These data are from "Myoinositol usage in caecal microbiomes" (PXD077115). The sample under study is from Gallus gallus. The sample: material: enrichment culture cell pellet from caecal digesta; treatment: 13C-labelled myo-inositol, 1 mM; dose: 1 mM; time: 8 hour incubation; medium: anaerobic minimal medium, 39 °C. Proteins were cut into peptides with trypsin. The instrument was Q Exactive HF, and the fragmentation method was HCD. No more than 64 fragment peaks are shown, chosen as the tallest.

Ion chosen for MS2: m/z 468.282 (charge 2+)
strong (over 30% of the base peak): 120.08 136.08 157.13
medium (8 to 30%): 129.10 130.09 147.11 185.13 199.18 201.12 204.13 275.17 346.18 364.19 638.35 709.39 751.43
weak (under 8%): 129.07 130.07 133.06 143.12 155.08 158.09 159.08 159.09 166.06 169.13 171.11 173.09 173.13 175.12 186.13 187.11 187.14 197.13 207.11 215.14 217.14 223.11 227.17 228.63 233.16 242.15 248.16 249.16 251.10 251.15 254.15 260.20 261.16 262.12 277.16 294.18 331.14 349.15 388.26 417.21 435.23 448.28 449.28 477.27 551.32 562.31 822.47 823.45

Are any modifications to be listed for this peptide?
No modification to report.

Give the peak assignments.
- 129.07: internal AG
- 129.10: y1-H2O
- 130.09: y1-NH3
- 136.08: imm. Y
- 147.11: y1
- 157.13: a2
- 173.13: internal LS-CO
- 185.13: b2
- 186.13: y2-H2O
- 187.11: y2-NH3
- 199.18: internal IL-CO
- 201.12: internal LS
- 204.13: y2
- 223.11: internal SY-CO
- 227.17: internal IL
- 242.15: internal IAG
- 249.16: internal YI-CO
- 251.10: internal SY
- 275.17: y3
- 277.16: internal YI
- 346.18: internal LSY-H2O
- 364.19: internal LSY
- 388.26: y4
- 435.23: internal SYIA
- 477.27: internal ILSY
- 551.32: y5
- 638.35: y6
- 751.43: y7

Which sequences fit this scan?
AILSYIAGK
Confidence: 99%
Alternatives: none

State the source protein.
glutathione transferase (Q9W6J2), residues 70 to 78 (other genes whose proteins hold it: 2).

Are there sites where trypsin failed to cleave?
No missed sites.

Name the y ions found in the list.
y1, y2, y3, y4, y5, y6 and y7.